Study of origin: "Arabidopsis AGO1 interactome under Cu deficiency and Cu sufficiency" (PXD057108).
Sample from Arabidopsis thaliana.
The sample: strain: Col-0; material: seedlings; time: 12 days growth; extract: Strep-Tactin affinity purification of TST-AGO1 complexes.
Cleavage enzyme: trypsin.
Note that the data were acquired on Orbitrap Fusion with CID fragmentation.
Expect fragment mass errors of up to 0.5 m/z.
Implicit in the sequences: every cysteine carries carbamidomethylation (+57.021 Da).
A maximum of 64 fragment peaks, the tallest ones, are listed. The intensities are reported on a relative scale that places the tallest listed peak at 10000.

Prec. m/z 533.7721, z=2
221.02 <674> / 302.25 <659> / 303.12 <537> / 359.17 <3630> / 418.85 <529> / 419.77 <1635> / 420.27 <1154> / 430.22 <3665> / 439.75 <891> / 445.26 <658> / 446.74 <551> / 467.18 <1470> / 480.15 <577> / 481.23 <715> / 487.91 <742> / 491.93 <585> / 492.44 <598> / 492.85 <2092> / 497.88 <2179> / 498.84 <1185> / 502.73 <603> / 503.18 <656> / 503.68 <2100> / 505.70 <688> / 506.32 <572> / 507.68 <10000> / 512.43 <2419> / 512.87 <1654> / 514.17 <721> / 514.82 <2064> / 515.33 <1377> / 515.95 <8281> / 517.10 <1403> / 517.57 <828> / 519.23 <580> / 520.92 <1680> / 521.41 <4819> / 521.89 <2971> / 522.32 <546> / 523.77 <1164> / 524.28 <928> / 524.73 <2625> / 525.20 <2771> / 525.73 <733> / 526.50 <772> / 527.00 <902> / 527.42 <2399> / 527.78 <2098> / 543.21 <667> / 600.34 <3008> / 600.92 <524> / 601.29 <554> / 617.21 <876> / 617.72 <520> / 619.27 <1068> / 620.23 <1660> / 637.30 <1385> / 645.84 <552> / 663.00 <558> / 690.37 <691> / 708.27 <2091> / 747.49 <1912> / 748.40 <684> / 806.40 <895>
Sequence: TSMFGLAPSR - confident, 99%
Modified residues: none | Monoisotopic mass: 1065.5277 Da | Error: +1.8 ppm | Explained intensity: 25% | Order taken from the database: T1-S2, P8-R10
Matched peaks: 302.25 is b3-H2O+, 359.17 is y3+, 430.22 is y4+, 439.75 is y8++, 467.18 is b4+, 524.28 is b5+, 524.73 is parent-H2O++, 543.21 is y5+, 600.34 is y6+, 619.27 is b6-H2O+, 637.30 is b6+, 690.37 is b7-H2O+, 708.27 is b7+, 747.49 is y7+, 748.40 is y7+ iso1